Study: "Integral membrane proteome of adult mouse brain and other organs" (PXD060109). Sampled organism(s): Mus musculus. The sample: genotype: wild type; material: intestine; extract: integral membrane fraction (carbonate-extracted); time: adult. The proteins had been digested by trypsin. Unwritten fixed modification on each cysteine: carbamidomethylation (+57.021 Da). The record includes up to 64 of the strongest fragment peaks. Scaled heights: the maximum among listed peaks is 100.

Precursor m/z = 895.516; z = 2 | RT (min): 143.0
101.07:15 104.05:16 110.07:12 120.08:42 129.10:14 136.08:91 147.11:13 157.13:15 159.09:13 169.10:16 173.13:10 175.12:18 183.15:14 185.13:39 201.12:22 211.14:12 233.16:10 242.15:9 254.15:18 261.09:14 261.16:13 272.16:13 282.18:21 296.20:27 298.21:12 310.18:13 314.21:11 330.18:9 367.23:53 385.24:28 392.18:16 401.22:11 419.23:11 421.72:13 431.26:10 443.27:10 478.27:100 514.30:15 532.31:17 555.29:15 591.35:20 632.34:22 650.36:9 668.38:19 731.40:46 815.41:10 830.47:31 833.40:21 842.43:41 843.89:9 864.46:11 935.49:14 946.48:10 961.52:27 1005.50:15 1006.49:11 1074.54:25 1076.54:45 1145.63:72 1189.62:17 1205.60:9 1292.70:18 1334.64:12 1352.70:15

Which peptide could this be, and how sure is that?
IALSLFPIASWLPAYK
How sure: 0.99

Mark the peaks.
ion	m/z
y4	478.27
imm. Y	136.08
y10	1145.63
b4-H2O	367.23
imm. F	120.08
b2	185.13
b4	385.24
internal LSL-H2O	296.20
internal LS	201.12
internal PIA	282.18
y5	591.35
internal PIASWL	668.38
internal ALS-H2O	254.15
y11	1292.70
internal PIASW	555.29
a2	157.13
y1-H2O	129.10
internal PI-CO	183.15
y8	935.49
internal LF	261.16
y1	147.11
y2	310.18
imm. W	159.09
internal ALS	272.16
internal PI	211.14
b3	298.21
y7	864.46
internal LSL	314.21
internal LS-CO	173.13
internal LF-CO	233.16
Likely interfering peptide: APATYDTLLQMEYLDMVVNETLR [z=3] - b2 169.10, y1 175.12, y5 632.34, y6 731.40, y7 830.47, b8 833.40, b9 946.48, b10 1074.54, y9 1076.54, y10 1189.62